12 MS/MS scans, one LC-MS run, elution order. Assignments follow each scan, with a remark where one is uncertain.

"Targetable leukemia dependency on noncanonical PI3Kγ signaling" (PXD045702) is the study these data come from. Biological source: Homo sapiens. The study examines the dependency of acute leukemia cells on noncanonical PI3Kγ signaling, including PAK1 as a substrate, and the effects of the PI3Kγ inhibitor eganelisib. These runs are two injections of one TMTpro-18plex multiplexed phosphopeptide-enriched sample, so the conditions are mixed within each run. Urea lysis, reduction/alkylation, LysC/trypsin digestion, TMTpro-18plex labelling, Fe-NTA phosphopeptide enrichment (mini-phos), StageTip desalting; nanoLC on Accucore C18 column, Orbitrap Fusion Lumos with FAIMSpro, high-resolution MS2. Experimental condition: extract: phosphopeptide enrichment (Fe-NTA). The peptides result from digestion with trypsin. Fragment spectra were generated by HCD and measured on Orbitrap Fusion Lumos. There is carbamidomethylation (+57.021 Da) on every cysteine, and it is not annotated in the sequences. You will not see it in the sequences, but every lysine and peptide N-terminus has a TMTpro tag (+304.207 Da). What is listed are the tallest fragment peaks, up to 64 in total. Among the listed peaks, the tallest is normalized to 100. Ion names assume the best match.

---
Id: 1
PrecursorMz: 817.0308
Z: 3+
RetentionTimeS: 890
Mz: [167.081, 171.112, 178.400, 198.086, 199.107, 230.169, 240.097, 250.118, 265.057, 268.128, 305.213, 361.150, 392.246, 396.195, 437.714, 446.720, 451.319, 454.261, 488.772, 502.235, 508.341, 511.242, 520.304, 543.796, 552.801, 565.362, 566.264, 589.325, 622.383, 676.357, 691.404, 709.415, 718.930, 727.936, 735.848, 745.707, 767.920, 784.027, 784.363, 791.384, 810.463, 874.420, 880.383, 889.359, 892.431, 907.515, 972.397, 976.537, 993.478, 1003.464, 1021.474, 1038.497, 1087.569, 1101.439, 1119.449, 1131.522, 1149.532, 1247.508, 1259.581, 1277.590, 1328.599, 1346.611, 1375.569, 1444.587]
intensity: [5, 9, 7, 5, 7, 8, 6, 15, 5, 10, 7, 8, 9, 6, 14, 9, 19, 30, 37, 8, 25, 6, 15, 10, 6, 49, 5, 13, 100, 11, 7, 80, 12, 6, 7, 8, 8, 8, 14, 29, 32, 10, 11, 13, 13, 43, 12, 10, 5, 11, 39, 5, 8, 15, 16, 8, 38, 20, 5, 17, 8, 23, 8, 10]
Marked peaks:
* 451.319 = y1 +K
* 508.341 = y2 +G
* 565.362 = y3 +G
* 622.383 = y4 +G
* 709.415 = y5 +S
* 810.463 = y6 +T
* 907.515 = y7 +P
* 454.261 = y7 2+
* 392.246 = b1 +S
* 520.304 = b2 +Q
* 889.359 = b5 +S(+79.97)SD
* 1119.449 = b7 +TE
* 1247.508 = b8 +Q
* 1375.569 = b9 +Q
* 691.404 = y5-H2O
* 976.537 = y8-H3PO4
* 488.772 = y8-H3PO4 2+
* 552.801 = y9-H3PO4 2+
* 589.325 = b3-H3PO4
* 676.357 = b4-H3PO4
* 791.384 = b5-H3PO4
* 892.431 = b6-H3PO4
* 972.397 = b6-H2O
* 1021.474 = b7-H3PO4
* 1101.439 = b7-H2O
* 1149.532 = b8-H3PO4
* 1277.590 = b9-H3PO4
* 1444.587 = b10-H3PO4
* 784.363 = parent-H3PO4 3+
* 171.112 = internal PT-CO
* 199.107 = internal PT
* 265.057 = internal S(+79.97)P
* 305.213 = tag ion
Peptide call: SQS(+79.97)SDTEQQS(+79.97)PTSGGGK (confidence 75%); or SQSS(+79.97)DTEQQS(+79.97)PTSGGGK (confidence 20%)
The doubt is over which residue is modified.
Measured neutral mass: 2448.071 Da

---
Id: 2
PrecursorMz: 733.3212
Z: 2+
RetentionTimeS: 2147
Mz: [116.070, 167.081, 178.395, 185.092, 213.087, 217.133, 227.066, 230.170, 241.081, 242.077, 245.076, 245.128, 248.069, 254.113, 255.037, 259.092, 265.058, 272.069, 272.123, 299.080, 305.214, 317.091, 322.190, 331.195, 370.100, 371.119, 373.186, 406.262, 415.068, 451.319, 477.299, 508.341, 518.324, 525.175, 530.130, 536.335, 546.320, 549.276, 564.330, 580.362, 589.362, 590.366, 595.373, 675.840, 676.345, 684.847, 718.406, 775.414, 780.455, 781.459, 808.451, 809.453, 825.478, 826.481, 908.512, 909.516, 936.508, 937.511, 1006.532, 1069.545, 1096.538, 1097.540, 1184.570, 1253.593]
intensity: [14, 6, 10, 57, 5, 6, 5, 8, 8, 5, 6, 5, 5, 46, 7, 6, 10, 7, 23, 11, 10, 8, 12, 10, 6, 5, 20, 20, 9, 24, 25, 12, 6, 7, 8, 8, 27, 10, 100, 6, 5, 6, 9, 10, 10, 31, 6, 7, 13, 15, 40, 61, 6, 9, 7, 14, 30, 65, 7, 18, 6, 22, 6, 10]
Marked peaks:
* 116.070 = y1 +P
* 370.100 = y3 +SS(+79.97)
* 530.130 = y4 +C
* 406.262 = b1 +T
* 477.299 = b2 +A
* 564.330 = b3 +S
* 808.451 = b5 +PF
* 936.508 = b6 +Q
* 1096.538 = b7 +C
* 185.092 = y2-H3PO4
* 265.058 = y2-H2O
* 272.123 = y3-H3PO4
* 546.320 = b3-H2O
* 536.335 = a3
* 780.455 = a5
* 908.512 = a6
* 373.186 = internal PFQ
* 415.068 = internal CSS(+79.97)
* 305.214 = tag ion
Peptide call: TASPFQCSS(+79.97)P (confidence 95%)
Precursor mass error: -0.2 ppm; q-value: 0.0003; Measured neutral mass: 1464.628 Da

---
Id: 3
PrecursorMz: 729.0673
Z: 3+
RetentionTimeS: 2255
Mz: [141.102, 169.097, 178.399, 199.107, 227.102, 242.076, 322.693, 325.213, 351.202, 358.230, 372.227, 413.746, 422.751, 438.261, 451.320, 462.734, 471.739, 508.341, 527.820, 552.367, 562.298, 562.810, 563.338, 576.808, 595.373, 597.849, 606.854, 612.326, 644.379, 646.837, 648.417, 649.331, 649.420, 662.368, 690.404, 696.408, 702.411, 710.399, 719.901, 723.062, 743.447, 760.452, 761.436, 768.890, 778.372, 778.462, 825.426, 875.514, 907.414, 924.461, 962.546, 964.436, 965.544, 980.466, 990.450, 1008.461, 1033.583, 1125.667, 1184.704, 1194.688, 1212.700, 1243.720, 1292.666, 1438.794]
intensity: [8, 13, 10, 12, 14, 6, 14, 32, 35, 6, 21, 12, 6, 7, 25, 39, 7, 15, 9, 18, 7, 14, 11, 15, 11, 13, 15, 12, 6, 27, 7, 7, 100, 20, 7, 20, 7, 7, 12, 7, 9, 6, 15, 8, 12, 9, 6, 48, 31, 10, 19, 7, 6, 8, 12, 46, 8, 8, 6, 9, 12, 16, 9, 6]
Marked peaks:
* 451.320 = y1 +K
* 552.367 = y2 +T
* 649.420 = y3 +P
* 325.213 = y3 2+
* 778.462 = y4 +E
* 875.514 = y5 +P
* 438.261 = y5 2+
* 962.546 = y6 +S
* 1033.583 = y7 +A
* 1243.720 = y9 +PL
* 471.739 = b5 2+
* 576.808 = b7 2+ +PL
* 612.326 = b8 2+ +A
* 768.890 = b11 2+ +SPE
* 760.452 = y4-H2O
* 761.436 = y4-NH3
* 644.379 = b3-H3PO4
* 322.693 = b3-H3PO4 2+
* 743.447 = b4-H3PO4
* 372.227 = b4-H3PO4 2+
* 924.461 = b5-H2O
* 422.751 = b5-H3PO4 2+
* 462.734 = b5-H2O 2+
* 527.820 = b7-H3PO4 2+
* 1125.667 = b8-H3PO4
* 563.338 = b8-H3PO4 2+
* 1212.700 = b9-H3PO4
* 1292.666 = b9-H2O
* 606.854 = b9-H3PO4 2+
* 646.837 = b9-H2O 2+
* 1438.794 = b11-H3PO4
* 719.901 = b11-H3PO4 2+
* 696.408 = parent-H3PO4 3+
* 723.062 = parent-H2O 3+
* 199.107 = internal TP
* 227.102 = internal PE
Peptide call: RNS(+79.97)VTPLASPEPTK (confidence 99%)
Precursor mass error: -0.0 ppm; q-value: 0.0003; Measured neutral mass: 2184.180 Da

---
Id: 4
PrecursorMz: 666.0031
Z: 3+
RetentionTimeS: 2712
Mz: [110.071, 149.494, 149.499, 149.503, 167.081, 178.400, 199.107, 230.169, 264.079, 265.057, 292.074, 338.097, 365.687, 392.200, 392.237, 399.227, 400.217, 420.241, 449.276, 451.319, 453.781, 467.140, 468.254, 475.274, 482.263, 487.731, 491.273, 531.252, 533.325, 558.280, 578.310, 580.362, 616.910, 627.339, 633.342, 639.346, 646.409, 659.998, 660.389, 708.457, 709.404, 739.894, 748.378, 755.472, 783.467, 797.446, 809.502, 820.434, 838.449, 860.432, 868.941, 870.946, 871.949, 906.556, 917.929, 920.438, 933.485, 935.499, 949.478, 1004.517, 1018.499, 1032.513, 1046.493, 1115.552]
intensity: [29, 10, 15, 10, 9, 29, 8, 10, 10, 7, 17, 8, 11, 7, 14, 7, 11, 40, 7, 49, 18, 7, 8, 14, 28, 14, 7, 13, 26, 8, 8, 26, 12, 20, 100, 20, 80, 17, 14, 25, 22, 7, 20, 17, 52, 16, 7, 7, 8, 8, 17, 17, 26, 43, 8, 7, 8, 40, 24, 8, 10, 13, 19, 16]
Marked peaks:
* 451.319 = y1 +K
* 708.457 = y4 +GSL
* 809.502 = y5 +T
* 906.556 = y6 +P
* 453.781 = y6 2+
* 420.241 = b1 +D
* 491.273 = b2 +A
* 578.310 = b3 +S
* 739.894 = y12-H3PO4 2+
* 748.378 = b5-H3PO4
* 633.342 = parent-H3PO4 3+
* 659.998 = parent-H2O 3+
Peptide call: DASTS(+79.97)PM(+15.99)PTGSLK (confidence 80%); or DAST(+79.97)SPM(+15.99)PTGSLK (confidence 15%)
The doubt is over which residue is modified.
Measured neutral mass: 1994.987 Da

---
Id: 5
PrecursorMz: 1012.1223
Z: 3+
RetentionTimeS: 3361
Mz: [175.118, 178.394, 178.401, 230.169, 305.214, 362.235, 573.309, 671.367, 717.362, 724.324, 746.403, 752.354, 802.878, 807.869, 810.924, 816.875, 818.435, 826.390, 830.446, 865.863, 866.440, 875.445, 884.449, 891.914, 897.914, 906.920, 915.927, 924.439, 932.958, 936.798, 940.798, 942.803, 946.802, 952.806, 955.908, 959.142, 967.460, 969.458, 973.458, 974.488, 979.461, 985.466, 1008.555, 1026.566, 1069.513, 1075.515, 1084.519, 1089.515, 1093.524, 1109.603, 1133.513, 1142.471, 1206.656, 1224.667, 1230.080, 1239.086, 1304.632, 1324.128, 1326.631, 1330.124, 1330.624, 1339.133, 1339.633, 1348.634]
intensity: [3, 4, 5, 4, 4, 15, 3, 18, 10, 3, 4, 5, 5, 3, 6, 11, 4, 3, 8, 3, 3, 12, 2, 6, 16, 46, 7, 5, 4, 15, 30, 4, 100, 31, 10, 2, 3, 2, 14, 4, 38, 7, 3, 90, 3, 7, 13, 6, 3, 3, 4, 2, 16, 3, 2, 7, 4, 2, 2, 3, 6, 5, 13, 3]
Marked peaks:
* 175.118 = y1 +R
* 573.309 = y7
* 717.362 = y9 +GS
* 830.446 = y10 +L
* 1026.566 = y12 +PV
* 1304.632 = y14 +PT(+79.97)
* 924.439 = y18 2+
* 362.235 = b1 +G
* 671.367 = b4 +PPD
* 818.435 = b5 +F
* 865.863 = b12 2+
* 1008.555 = y12-H2O
* 1109.603 = y13-H3PO4
* 1206.656 = y14-H3PO4
* 746.403 = y16-H3PO4 2+
* 810.924 = y17-H3PO4 2+
* 875.445 = y18-H3PO4 2+
* 915.927 = y18-NH3 2+
* 932.958 = y19-H3PO4 2+
* 1133.513 = y22-H3PO4 2+
* 974.488 = b7-H3PO4
* 1089.515 = b8-H3PO4
* 752.354 = b11-H3PO4 2+
* 816.875 = b12-H3PO4 2+
* 955.908 = b14-H3PO4 2+
* 979.461 = parent-H3PO4 3+
* 305.214 = tag ion
Peptide call: GPPDFS(+79.97)SDEEREPT(+79.97)PVLGSGAAAAGR (confidence 50%); or GPPDFSS(+79.97)DEEREPT(+79.97)PVLGSGAAAAGR (confidence 45%)
The doubt is over which residue is modified.
Measured neutral mass: 3033.345 Da

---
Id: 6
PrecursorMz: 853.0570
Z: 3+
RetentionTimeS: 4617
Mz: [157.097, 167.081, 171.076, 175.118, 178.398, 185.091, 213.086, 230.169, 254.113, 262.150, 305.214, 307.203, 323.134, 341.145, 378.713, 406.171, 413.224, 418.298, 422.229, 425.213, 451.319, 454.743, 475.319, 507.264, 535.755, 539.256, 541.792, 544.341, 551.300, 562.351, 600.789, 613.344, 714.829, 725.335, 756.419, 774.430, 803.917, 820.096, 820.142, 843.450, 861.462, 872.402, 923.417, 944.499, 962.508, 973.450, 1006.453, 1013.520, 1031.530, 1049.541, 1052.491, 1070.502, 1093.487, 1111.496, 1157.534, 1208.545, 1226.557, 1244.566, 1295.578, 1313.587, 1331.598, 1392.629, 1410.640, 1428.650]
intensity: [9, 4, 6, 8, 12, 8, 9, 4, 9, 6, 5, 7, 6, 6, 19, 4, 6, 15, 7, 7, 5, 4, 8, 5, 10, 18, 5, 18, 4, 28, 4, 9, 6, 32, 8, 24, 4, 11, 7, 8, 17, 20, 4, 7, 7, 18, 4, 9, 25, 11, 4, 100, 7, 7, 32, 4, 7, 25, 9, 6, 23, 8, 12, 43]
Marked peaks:
* 175.118 = y1 +R
* 262.150 = y2 +S
* 425.213 = y3 +Y
* 539.256 = y4 +N
* 725.335 = y5 +W
* 872.402 = y6 +F
* 973.450 = y7 +T
* 1070.502 = y8 +P
* 535.755 = y8 2+
* 1157.534 = y9 +S
* 1244.566 = y10 +S
* 1331.598 = y11 +S
* 1428.650 = y12 +P
* 714.829 = y12 2+
* 418.298 = b1 +L
* 475.319 = b2 +G
* 562.351 = b3 +S
* 774.430 = b5 +PD
* 861.462 = b6 +S
* 962.508 = b7 +T
* 1226.557 = b9 +S(+79.97)P
* 1313.587 = b10 +S
* 1052.491 = y8-H2O
* 1410.640 = y12-H2O
* 544.341 = b3-H2O
* 756.419 = b5-H2O
* 843.450 = b6-H2O
* 944.499 = b7-H2O
* 1031.530 = b8-H3PO4
* 1111.496 = b8-H2O
* 1208.545 = b9-H2O
* 1295.578 = b10-H2O
* 157.097 = internal SP-CO
* 167.081 = internal SP-H2O
* 185.091 = internal SP
* 213.086 = internal PD
* 305.214 = tag ion
Peptide call: LGSPDSTS(+79.97)PSSSPTFWNYSR (confidence 95%)
Precursor mass error: -0.1 ppm; Measured neutral mass: 2556.149 Da

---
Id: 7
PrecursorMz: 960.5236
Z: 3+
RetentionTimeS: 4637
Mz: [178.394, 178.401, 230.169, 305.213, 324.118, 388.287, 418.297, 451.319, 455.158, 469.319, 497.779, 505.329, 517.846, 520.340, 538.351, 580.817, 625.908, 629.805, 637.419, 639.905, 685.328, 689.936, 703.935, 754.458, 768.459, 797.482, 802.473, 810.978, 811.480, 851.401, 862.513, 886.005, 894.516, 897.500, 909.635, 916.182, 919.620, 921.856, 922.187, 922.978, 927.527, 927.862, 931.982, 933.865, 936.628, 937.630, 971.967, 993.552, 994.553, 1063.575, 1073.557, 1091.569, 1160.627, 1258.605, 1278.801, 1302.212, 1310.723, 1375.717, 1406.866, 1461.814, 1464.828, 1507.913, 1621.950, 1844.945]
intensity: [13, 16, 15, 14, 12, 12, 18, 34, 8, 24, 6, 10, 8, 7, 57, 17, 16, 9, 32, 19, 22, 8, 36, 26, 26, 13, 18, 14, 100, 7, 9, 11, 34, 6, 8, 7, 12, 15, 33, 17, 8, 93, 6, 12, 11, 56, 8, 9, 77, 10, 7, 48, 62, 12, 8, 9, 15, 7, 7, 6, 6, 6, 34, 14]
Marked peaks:
* 451.319 = y1 +K
* 538.351 = y2 +S
* 637.419 = y3 +V
* 768.459 = y4 +M
* 897.500 = y5 +E
* 994.553 = y6 +P
* 497.779 = y6 2+
* 1258.605 = y8 +PS(+79.97)
* 629.805 = y8 2+
* 971.967 = y14 2+
* 418.297 = b1 +L
* 505.329 = b2 +S
* 937.630 = b3 +K
* 469.319 = b3 2+
* 517.846 = b4 2+ +P
* 1278.801 = b6 +PF
* 639.905 = b6 2+
* 1406.866 = b7 +Q
* 703.935 = b7 2+
* 1507.913 = b8 +T
* 754.458 = b8 2+
* 1621.950 = b9 +N
* 811.480 = b9 2+
* 520.340 = y2-H2O
* 1063.575 = y7-H3PO4
* 1160.627 = y8-H3PO4
* 580.817 = y8-H3PO4 2+
* 1375.717 = y10-H3PO4
* 1844.945 = y14-H3PO4
* 922.978 = y14-H3PO4 2+
* 919.620 = b3-H2O
* 802.473 = b9-H2O 2+
* 894.516 = b11-H3PO4 2+
* 909.635 = a3
* 927.862 = parent-H3PO4 3+
* 685.328 = internal PPFQTN
* 305.213 = tag ion
Peptide call: LSKPPFQTNPS(+79.97)PEMVSK (confidence 99%)
Precursor mass error: +0.1 ppm; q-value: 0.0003; Measured neutral mass: 2878.549 Da

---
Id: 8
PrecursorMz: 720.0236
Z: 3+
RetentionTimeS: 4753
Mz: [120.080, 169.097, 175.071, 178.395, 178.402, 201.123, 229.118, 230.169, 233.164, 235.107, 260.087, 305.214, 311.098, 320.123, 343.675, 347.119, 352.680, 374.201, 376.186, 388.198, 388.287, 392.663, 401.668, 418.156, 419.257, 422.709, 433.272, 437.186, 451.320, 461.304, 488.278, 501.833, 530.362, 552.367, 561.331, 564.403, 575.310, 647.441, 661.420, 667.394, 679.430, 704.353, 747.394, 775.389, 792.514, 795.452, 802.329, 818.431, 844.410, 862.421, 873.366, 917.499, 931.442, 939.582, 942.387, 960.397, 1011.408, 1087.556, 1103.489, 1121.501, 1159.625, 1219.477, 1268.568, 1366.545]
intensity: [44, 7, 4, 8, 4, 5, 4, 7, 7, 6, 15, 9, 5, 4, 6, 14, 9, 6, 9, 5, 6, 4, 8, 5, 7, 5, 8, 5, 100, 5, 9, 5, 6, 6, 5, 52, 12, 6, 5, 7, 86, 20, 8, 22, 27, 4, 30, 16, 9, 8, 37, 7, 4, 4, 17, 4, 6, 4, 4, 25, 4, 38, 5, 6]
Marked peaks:
* 451.320 = y1 +K
* 564.403 = y2 +L
* 679.430 = y3 +D
* 792.514 = y4 +L
* 939.582 = y5 +F
* 419.257 = b1 +N
* 802.329 = b4 +S(+79.97)SE
* 873.366 = b5 +A
* 960.397 = b6 +S
* 1219.477 = b9 +SGD
* 1366.545 = b10 +F
* 661.420 = y3-H2O
* 488.278 = b2-H3PO4
* 575.310 = b3-H3PO4
* 704.353 = b4-H3PO4
* 775.389 = b5-H3PO4
* 862.421 = b6-H3PO4
* 942.387 = b6-H2O
* 1121.501 = b9-H3PO4
* 1268.568 = b10-H3PO4
* 175.071 = internal SS
* 201.123 = internal LD-CO
* 229.118 = internal LD
* 260.087 = internal SGD
* 320.123 = internal GDF
* 347.119 = internal SSGD
* 376.186 = internal DFL
* 120.080 = immonium F
* 305.214 = tag ion
Peptide call: NS(+79.97)SEASSGDFLDLK (confidence 80%); or NSS(+79.97)EASSGDFLDLK (confidence 20%)
The doubt is over which residue is modified.
Measured neutral mass: 2157.049 Da

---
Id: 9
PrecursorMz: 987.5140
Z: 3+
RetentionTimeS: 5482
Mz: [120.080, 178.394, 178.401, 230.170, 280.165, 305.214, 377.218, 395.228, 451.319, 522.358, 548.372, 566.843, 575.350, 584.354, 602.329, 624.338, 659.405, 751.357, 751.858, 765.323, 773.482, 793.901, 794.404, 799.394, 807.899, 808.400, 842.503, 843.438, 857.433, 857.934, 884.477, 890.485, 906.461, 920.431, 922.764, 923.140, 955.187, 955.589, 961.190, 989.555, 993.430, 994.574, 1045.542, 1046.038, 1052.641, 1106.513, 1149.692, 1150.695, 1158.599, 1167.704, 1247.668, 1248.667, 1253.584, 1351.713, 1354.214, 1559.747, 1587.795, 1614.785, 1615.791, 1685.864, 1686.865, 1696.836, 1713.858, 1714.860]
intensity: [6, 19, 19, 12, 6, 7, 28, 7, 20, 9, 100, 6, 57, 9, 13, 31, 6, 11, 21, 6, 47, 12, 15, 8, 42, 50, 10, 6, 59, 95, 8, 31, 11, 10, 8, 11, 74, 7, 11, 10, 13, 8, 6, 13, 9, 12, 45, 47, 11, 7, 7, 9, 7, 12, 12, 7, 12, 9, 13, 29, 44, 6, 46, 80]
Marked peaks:
* 451.319 = y1 +K
* 548.372 = y2 +P
* 773.482 = y4 +PQ
* 1247.668 = y8
* 624.338 = y8 2+
* 751.357 = b10 2+
* 1614.785 = b11 +L
* 807.899 = b11 2+
* 1713.858 = b12 +V
* 857.433 = b12 2+
* 659.405 = y3-NH3
* 842.503 = y5-H3PO4
* 955.589 = y6-H3PO4
* 1052.641 = y7-H3PO4
* 1149.692 = y8-H3PO4
* 575.350 = y8-H3PO4 2+
* 1696.836 = b12-NH3
* 1045.542 = b16-H3PO4 2+
* 1685.864 = a12
* 305.214 = tag ion
* 808.400 = b11 2+ iso1
* 857.934 = b12 2+ iso1
* 1046.038 = b16-H3PO4 2+ iso1
* 1150.695 = y8-H3PO4 iso1
* 1248.667 = y8 iso1
* 1615.791 = b11 iso1
* 1686.865 = a12 iso1
* 1714.860 = b12 iso1
Peptide call: MESMNRPYTSLVPPLS(+79.97)PQPK (confidence 90%)
Precursor mass error: +0.1 ppm; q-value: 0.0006; Measured neutral mass: 2959.520 Da

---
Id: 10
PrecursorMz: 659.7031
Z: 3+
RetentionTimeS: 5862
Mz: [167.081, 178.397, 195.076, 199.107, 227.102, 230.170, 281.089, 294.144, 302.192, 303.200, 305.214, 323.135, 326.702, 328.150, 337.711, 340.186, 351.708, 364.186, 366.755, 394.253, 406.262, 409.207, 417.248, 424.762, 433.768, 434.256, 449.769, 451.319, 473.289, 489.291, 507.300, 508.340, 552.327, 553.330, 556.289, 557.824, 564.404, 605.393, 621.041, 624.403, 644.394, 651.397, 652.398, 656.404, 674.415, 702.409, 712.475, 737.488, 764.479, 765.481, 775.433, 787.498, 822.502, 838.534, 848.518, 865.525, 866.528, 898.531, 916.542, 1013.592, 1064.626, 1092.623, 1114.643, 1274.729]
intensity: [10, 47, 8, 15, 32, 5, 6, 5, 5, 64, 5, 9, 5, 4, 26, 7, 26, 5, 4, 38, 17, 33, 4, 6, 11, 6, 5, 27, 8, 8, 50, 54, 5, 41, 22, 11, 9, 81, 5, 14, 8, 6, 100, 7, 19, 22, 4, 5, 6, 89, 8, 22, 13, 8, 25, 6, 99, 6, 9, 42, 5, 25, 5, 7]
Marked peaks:
* 451.319 = y1 +K
* 508.340 = y2 +G
* 605.393 = y3 +P
* 303.200 = y3 2+
* 556.289 = y7 2+
* 406.262 = b1 +T
* 553.330 = b2 +F
* 652.398 = b3 +V
* 765.481 = b4 +L
* 866.528 = b5 +T
* 1092.623 = b7 +PE
* 674.415 = y4-H3PO4
* 337.711 = y4-H3PO4 2+
* 787.498 = y5-H3PO4
* 394.253 = y5-H3PO4 2+
* 916.542 = y6-H3PO4
* 1013.592 = y7-H3PO4
* 507.300 = y7-H3PO4 2+
* 1114.643 = y8-H3PO4
* 557.824 = y8-H3PO4 2+
* 848.518 = b5-H2O
* 1274.729 = b9-H3PO4
* 624.403 = a3
* 737.488 = a4
* 838.534 = a5
* 1064.626 = a7
* 199.107 = internal TP
* 227.102 = internal PE
* 281.089 = internal LS(+79.97)
* 328.150 = internal TPE
* 340.186 = internal PEL
* 305.214 = tag ion
Peptide call: TFVLTPELS(+79.97)PGK (confidence 99%)
Precursor mass error: -0.3 ppm; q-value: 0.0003; Measured neutral mass: 1976.087 Da

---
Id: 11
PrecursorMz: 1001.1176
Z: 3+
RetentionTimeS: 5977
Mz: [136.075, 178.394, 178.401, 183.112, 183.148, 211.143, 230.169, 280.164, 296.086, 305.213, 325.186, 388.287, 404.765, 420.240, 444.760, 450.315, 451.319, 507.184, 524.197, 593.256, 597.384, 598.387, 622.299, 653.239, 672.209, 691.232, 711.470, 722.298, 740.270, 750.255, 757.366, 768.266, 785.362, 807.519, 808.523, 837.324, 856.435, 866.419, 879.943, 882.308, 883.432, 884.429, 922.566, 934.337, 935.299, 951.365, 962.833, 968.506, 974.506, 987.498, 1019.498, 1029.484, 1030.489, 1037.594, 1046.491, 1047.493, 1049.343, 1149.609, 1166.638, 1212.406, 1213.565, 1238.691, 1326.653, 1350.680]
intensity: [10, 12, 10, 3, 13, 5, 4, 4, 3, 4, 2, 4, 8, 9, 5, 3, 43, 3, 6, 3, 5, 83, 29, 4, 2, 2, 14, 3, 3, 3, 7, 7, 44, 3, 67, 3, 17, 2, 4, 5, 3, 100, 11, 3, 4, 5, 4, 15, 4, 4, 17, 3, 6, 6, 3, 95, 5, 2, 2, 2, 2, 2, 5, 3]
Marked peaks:
* 451.319 = y1 +K
* 598.387 = y2 +F
* 711.470 = y3 +I
* 808.523 = y4 +P
* 404.765 = y4 2+
* 922.566 = y5 +N
* 1037.594 = y6 +D
* 1166.638 = y7 +E
* 420.240 = b1 +D
* 622.299 = b3 +SD
* 785.362 = b4 +Y
* 884.429 = b5 +V
* 1047.493 = b6 +Y
* 1149.609 = y7-NH3
* 1350.680 = y9-H3PO4
* 866.419 = b5-H2O
* 1029.484 = b6-H2O
* 1213.565 = b8-H3PO4
* 1326.653 = b9-H3PO4
* 757.366 = a4
* 856.435 = a5
* 1019.498 = a6
* 183.148 = internal PI-CO
* 211.143 = internal PI
* 325.186 = internal NPI
* 507.184 = internal PS(+79.97)LE
* 136.075 = immonium Y
* 305.213 = tag ion
Peptide call: DSDYVYPS(+79.97)LES(+79.97)DEDNPIFK (confidence 99%)
Precursor mass error: +3.1 ppm; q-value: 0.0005; Measured neutral mass: 3000.331 Da

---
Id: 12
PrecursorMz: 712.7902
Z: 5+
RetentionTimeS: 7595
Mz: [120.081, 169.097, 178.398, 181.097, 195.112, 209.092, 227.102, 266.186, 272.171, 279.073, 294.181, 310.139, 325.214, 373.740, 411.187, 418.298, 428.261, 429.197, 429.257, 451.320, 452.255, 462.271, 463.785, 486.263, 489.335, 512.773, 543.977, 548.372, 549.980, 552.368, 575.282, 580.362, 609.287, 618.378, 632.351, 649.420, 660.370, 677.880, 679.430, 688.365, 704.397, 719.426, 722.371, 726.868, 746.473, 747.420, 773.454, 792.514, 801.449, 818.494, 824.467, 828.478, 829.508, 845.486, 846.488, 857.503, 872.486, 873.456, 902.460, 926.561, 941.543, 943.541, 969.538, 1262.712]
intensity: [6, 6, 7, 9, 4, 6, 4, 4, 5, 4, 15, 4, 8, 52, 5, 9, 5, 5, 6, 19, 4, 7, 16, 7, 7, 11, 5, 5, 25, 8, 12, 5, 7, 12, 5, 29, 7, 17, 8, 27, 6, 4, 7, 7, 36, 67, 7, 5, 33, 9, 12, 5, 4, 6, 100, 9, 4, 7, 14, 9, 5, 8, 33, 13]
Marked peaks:
* 451.320 = y1 +K
* 552.368 = y2 +T
* 649.420 = y3 +P
* 325.214 = y3 2+
* 746.473 = y4 +P
* 373.740 = y4 2+
* 512.773 = y6 2+ +PT(+79.97)
* 726.868 = y10 2+
* 873.456 = y13 2+ +PPV
* 418.298 = b1 +L
* 489.335 = b2 +A
* 618.378 = b3 +E
* 747.420 = b4 +E
* 846.488 = b5 +V
* 943.541 = b6 +P
* 829.508 = y5-H3PO4
* 926.561 = y6-H3PO4
* 463.785 = y6-H3PO4 2+
* 677.880 = y10-H3PO4 2+
* 824.467 = y13-H3PO4 2+
* 828.478 = b5-H2O
* 719.426 = a4
* 818.494 = a5
* 169.097 = internal PA
* 195.112 = internal PP
* 209.092 = internal PE-H2O
* 227.102 = internal PE
* 279.073 = internal PT(+79.97)
* 294.181 = internal VPP
* 429.197 = internal AEEV
* 462.271 = internal PAPPV
* 575.282 = internal PPPPEG
Peptide call: LAEEVPPPPEGLIPAPPVPETTPT(+79.97)PPTK (confidence 99%)
Precursor mass error: +0.6 ppm; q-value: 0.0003; Measured neutral mass: 3558.915 Da